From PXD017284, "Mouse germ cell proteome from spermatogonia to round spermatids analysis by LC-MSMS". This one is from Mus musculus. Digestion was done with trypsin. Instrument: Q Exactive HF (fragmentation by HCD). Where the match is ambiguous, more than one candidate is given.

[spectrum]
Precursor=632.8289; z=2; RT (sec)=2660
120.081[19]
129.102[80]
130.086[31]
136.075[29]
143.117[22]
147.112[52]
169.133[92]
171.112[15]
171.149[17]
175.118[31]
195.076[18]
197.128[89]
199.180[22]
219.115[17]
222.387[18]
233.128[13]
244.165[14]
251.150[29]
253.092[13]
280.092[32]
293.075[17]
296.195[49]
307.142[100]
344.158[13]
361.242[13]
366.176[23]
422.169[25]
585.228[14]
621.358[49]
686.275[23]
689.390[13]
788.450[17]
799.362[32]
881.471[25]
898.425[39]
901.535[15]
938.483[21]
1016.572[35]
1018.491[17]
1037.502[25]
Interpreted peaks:
  147.11 y1 +K
  307.14 y2 +C(cam)
  422.17 y3 +N(deam)
  585.23 y4 +Y
  686.28 y5 +T
  799.36 y6 +I
  898.43 y7 +V
  171.11 b2 +VA
  129.10 y1-H2O
  130.09 y1-NH3
  143.12 a2
  296.20 internal PVV
  136.08 immonium Y
Sequence: VAPVVITYN(deam)C(cam)K (confidence 99%)
Modifications: deamidation on N9 and carbamidomethylation on C10 | Formula: C57H93N13O17S | Calculated mass: 1263.6533 Da | Precursor mass error: -8.0 ppm | Bonds covered: 8 of 10 | Protein match: Paladin (Pald1, P70261)